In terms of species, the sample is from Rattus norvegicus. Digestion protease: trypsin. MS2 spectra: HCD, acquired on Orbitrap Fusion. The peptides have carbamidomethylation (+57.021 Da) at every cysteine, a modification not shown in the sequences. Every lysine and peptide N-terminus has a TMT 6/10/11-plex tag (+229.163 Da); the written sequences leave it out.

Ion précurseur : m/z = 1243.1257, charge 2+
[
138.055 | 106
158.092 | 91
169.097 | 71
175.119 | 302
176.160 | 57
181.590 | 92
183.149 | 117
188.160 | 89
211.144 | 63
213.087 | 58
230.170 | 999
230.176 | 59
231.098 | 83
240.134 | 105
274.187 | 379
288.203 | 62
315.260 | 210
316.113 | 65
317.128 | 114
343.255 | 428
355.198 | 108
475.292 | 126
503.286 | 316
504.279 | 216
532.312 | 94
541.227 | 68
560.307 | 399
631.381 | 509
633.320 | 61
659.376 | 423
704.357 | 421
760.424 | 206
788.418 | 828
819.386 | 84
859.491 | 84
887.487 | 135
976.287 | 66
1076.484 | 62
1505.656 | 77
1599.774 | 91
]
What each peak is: 175.119 (y1), 274.187 (y2), 504.279 (y4), 633.320 (y5), 704.357 (y6), 819.386 (y7), 1076.484 (y10), 343.255 (b1), 503.286 (b2), 560.307 (b3), 659.376 (b4), 788.418 (b5), 887.487 (b6), 158.092 (y1-NH3), 315.260 (a1), 475.292 (a2), 532.312 (a3), 631.381 (a4), 760.424 (a5), 859.491 (a6), 169.097 (int(PA)), 183.149 (int(PL-CO)), 211.144 (int(PL)), 213.087 (int(ET-H2O)), 231.098 (int(ET)), 240.134 (int(PAA)), 316.113 (int(EDA)), 317.128 (int(CGV)), 355.198 (int(PLGS)), 541.227 (int(PAAGED)), 230.170 (cleaved tag)
Candidates, best first: {"LCGVEVPLGSPAAGEDAETEVR": "99%"}
Modified residues: only the fixed ones | Elemental formula: C102[13C]4H174N27[15N]O38S | Protein: Sphingosine-1-phosphate phosphatase 1 (Sgpp1, F1LPB0) | Neutral mass: 2484.237 Da | Residues the ladder does not order: P7-A12, A13-E15, T19-E20